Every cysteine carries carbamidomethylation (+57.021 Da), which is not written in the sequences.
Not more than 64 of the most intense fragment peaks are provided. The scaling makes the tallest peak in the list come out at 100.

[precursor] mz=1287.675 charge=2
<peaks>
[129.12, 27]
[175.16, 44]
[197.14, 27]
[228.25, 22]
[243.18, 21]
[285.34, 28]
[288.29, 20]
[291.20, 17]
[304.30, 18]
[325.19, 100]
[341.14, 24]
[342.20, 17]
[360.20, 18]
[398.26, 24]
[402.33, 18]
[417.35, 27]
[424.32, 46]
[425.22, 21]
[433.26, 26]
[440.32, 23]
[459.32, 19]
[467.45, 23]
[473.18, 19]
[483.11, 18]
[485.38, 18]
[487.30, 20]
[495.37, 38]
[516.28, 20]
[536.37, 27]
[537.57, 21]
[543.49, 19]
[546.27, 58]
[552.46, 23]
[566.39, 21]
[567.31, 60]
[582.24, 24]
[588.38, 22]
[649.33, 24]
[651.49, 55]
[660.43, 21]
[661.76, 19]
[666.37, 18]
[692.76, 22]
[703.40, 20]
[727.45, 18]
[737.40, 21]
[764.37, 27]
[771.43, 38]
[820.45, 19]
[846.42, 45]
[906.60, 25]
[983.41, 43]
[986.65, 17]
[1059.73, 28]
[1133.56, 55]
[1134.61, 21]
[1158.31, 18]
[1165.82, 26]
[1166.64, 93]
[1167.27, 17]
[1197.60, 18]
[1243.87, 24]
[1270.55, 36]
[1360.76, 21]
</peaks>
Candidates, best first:
1. LEPVQVAGVLVSNATLHNADEIER: 0.99
Elemental formula: C111H184N32O38
Calculated monoisotopic mass: 2573.3449 Da
Intensity explained: 28%
Bond coverage: 11 of 23
Observed mass: 2573.335 Da
Residues the ladder does not order: L1-E2, P3-Q5, G8-A14, T15-L16, N18-D20
Fragment assignments:
<peaks>
[129.12, 27] "none"
[175.16, 44] "y1"
[197.14, 27] "none"
[228.25, 22] "none"
[243.18, 21] "b2"
[285.34, 28] "none"
[288.29, 20] "none"
[291.20, 17] "none"
[304.30, 18] "y2"
[325.19, 100] "none"
[341.14, 24] "none"
[342.20, 17] "none"
[360.20, 18] "none"
[398.26, 24] "none"
[402.33, 18] "none"
[417.35, 27] "y3"
[424.32, 46] "none"
[425.22, 21] "none"
[433.26, 26] "none"
[440.32, 23] "none"
[459.32, 19] "none"
[467.45, 23] "none"
[473.18, 19] "none"
[483.11, 18] "none"
[485.38, 18] "none"
[487.30, 20] "none"
[495.37, 38] "none"
[516.28, 20] "none"
[536.37, 27] "none"
[537.57, 21] "none"
[543.49, 19] "none"
[546.27, 58] "y4"
[552.46, 23] "none"
[566.39, 21] "none"
[567.31, 60] "b5"
[582.24, 24] "none"
[588.38, 22] "none"
[649.33, 24] "b6-17"
[651.49, 55] "none"
[660.43, 21] "none"
[661.76, 19] "none"
[666.37, 18] "b6"
[692.76, 22] "none"
[703.40, 20] "none"
[727.45, 18] "none"
[737.40, 21] "b7"
[764.37, 27] "none"
[771.43, 38] "none"
[820.45, 19] "none"
[846.42, 45] "y7"
[906.60, 25] "none"
[983.41, 43] "y8"
[986.65, 17] "none"
[1059.73, 28] "none"
[1133.56, 55] "none"
[1134.61, 21] "none"
[1158.31, 18] "none"
[1165.82, 26] "none"
[1166.64, 93] "y22^2"
[1167.27, 17] "none"
[1197.60, 18] "y10"
[1243.87, 24] "none"
[1270.55, 36] "none"
[1360.76, 21] "b14-17"
</peaks>

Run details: Material from Salmonella phage SPN3US was analysed. Sample conditions: material: cells; medium: M9CA medium with glucose. Digestion enzyme: trypsin. MS/MS acquired on Orbitrap Fusion Lumos. Fragments were measured at unit resolution, so match them within 0.5 m/z.